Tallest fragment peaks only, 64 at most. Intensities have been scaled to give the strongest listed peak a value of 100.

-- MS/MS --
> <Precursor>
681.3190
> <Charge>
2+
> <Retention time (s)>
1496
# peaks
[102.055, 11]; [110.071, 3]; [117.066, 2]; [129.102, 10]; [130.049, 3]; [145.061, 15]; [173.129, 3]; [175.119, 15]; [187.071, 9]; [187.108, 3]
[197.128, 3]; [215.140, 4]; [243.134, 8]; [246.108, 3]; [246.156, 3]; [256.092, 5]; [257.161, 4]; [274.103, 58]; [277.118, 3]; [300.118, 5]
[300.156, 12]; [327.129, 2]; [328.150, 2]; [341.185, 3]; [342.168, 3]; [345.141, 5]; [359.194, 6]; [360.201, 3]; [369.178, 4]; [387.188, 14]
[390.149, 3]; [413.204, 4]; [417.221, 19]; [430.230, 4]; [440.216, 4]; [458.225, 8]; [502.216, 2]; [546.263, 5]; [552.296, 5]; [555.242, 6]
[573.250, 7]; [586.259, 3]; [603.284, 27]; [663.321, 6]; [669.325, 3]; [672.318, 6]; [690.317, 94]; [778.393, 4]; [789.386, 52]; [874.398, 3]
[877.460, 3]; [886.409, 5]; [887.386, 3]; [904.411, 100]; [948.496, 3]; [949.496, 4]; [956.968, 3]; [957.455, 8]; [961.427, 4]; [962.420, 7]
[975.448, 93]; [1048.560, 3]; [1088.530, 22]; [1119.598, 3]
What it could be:
* SGELADVSGEGGQR	very high, 99%
Monoisotopic mass: 1360.6219 Da
Matched intensity: 84%
Backbone bonds with an ion: 11 of 13
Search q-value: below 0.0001
Protein: Zinc finger, C3HC4 type (RING finger) domain-containing protein (TGME49_223880, S8F0B3)
Organism: Toxoplasma gondii
Marked peaks:
904.411: y9
690.317: y7
975.448: y10
274.103: b3
789.386: y8
603.284: y6
1088.530: y11
417.221: y4
175.119: y1
145.061: b2
387.188: b4
300.156: int GEL
102.055: Imm-E
187.071: int GE
243.134: int EL
458.225: b5
573.250: b6
672.318: b7
359.194: a4
555.242: b6-H2O
546.263: y5
886.409: y9-H2O
256.092: b3-H2O
369.178: b4-H2O
430.230: a5
440.216: b5-H2O
215.140: int EL-CO
360.201: y3
887.386: y9-NH3
246.108: a3
586.259: y6-NH3
187.108: int VS
117.066: a2

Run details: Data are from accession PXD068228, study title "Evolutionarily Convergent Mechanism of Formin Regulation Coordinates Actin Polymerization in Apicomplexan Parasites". Biological source: Toxoplasma gondii ME49. Recorded for this sample: strain: ME49; extract: in-gel tryptic digest. Peptides were produced with trypsin as the protease. Run on Orbitrap Eclipse.